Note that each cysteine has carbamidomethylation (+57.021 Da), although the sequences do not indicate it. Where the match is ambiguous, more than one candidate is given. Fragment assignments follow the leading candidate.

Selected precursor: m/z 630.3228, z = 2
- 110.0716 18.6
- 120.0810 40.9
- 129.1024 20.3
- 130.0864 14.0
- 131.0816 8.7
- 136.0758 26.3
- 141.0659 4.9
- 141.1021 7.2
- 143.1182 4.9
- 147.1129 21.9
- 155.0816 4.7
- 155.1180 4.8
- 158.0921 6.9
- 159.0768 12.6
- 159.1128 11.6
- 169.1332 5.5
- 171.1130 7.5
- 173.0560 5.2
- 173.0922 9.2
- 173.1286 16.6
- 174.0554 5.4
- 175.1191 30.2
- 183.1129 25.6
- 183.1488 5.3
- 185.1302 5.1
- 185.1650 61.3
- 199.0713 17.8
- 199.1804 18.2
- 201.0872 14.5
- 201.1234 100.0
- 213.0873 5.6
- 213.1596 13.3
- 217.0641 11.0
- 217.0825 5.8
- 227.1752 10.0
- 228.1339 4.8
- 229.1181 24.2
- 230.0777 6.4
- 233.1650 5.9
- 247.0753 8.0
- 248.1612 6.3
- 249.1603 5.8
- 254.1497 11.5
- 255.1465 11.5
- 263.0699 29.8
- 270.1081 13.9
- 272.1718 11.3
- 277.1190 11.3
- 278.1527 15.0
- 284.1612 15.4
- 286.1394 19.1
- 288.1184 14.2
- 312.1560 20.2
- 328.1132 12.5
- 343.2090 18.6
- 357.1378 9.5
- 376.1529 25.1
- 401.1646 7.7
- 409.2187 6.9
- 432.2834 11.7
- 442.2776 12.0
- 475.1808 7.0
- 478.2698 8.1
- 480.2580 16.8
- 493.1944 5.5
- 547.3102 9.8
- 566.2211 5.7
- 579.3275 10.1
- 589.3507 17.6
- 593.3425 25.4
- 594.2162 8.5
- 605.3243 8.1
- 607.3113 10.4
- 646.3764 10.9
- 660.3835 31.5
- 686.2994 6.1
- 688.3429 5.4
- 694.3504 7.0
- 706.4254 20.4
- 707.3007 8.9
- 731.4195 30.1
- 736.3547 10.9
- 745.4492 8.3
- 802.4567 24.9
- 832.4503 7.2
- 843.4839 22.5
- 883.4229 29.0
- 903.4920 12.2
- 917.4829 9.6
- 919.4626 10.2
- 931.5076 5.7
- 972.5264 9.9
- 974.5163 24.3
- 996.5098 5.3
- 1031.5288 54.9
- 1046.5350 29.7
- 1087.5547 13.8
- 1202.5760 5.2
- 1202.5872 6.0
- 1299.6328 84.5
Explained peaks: y1 175.12; y2 272.17; y3 343.21; y4 442.28; y5 589.35; y6 660.38; y7 731.42; y8 802.46; y9 917.48; y11 1031.53; b2 229.12; b3 286.14; y1-17 158.09; y2-17 255.15; a2 201.12; internal-LGG 228.13; internal-GGD 230.08; F immonium 120.08
Best hit: DLGGDAAAFVAPR
Reliability: confident, 99%
PTMs: none; Chemical formula: C55H86N16O18; Monoisotopic mass: 1258.6306 Da; Intensity explained: 29%; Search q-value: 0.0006; Neutral mass: 1258.631 Da; Residues the ladder does not order: D1-L2

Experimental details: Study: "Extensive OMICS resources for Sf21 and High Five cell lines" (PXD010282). Organisms in this study: Spodoptera frugiperda and Trichoplusia ni. Sample conditions: strain: Sf21; material: cells; extract: tryptic peptides, high pH reversed-phase prefractionated; method: MaxQuant Andromeda peak list, HCD FTMS. The proteins had been digested by trypsin. The software merged each recognised isotope cluster into one peak at charge 1.